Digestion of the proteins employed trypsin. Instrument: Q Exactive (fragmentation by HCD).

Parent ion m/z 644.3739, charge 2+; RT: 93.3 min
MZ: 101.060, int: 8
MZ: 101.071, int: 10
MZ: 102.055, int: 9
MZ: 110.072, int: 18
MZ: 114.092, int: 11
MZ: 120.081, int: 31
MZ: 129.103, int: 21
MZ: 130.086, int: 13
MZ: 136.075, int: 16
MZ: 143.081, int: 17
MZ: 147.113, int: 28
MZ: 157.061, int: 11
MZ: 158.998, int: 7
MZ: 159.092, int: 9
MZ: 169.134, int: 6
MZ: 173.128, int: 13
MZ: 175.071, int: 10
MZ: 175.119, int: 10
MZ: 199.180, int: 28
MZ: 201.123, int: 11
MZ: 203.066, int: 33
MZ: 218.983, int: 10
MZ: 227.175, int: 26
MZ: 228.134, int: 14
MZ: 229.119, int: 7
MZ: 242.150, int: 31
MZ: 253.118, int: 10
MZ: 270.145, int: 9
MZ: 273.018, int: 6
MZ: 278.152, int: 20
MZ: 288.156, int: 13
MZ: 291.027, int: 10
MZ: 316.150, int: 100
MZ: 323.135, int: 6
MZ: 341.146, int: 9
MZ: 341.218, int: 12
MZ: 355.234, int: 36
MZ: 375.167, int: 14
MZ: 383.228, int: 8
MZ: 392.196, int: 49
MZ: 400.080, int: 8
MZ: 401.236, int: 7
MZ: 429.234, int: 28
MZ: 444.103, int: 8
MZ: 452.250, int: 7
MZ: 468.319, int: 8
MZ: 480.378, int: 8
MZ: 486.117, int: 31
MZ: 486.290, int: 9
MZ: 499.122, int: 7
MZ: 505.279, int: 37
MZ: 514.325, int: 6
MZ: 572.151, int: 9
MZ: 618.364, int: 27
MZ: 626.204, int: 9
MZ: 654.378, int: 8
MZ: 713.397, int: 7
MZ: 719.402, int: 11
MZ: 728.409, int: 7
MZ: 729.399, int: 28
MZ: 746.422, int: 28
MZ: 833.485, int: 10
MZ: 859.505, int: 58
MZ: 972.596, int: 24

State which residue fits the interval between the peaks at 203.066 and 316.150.
The residue mass of leucine or isoleucine (L/I) is 113.084, which matches the gap of 113.084.

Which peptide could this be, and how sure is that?
SDILLQLLNMK - 99%

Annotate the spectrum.
- imm(Q), 101.071
- y_1-H2O, 129.103
- y_1-NH3, 130.086
- y_1, 147.113
- a_2, 175.071
- internal IL-CO, 199.180
- internal DI-CO, 201.123
- b_2, 203.066
- internal IL, 227.175
- internal LN, 228.134
- internal DI, 229.119
- internal LQ, 242.150
- y_2, 278.152
- a_3, 288.156
- b_3, 316.150
- internal LLN, 341.218
- internal LLQ, 355.234
- y_3-NH3, 375.167
- y_3, 392.196
- a_4, 401.236
- b_4, 429.234
- internal ILLQ, 468.319
- y_4, 505.279
- y_5, 618.364
- y_6-NH3, 729.399
- y_6, 746.422
- y_7, 859.505
- y_8, 972.596

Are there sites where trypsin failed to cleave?
No.

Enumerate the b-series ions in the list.
b2, b3 and b4.